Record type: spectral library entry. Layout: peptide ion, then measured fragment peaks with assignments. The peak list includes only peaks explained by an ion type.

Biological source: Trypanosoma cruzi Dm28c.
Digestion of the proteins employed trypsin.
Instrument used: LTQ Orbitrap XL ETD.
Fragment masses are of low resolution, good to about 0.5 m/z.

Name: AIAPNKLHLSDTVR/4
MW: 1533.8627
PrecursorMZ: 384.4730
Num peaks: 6
185.08 30 b2
427.45 94 y11^3
451.13 999 y12^3
488.86 128 y13^3
490.24 27 y4
640.60 26 y11^2
Certainty: 99%